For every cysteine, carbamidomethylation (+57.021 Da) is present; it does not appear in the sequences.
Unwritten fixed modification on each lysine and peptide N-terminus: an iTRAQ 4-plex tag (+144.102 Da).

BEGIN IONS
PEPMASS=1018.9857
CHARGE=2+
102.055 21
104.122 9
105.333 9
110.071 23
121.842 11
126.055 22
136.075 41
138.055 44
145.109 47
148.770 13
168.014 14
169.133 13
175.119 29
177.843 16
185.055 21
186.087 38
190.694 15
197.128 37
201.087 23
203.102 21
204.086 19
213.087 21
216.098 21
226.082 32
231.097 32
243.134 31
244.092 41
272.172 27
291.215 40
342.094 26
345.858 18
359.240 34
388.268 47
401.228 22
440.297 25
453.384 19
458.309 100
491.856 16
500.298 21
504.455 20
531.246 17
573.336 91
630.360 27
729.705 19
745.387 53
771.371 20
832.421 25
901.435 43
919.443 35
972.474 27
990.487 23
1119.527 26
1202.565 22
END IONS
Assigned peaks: immonium E (102.055), whole tag (145.109), y2-H2O (243.134), b2 (359.240), b3-H2O (440.297), b3 (458.309), b4 (573.336), b5 (630.360), b6 (745.387), b7 (832.421), b8-H2O (901.435), b8 (919.443), b9-H2O (972.474), b9 (990.487), b10 (1119.527), b11-H2O (1202.565)
Top candidate: ITVN[Deamidated]GDSSAETEELANEI
ID confidence: high, 99%
Modified residues: deamidation on N4
Theoretical neutral mass: 2035.9555 Da
Share of listed intensity explained: 42%
Cleavages seen: 9 of 17
Organism: Mus musculus

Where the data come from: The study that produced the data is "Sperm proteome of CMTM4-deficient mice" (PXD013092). The sample derives from Mus musculus. Sample conditions: material: sperm; itraq mix: Cmtm4 knockout and wild type. Digestion was done with trypsin. Data were collected on Q Exactive.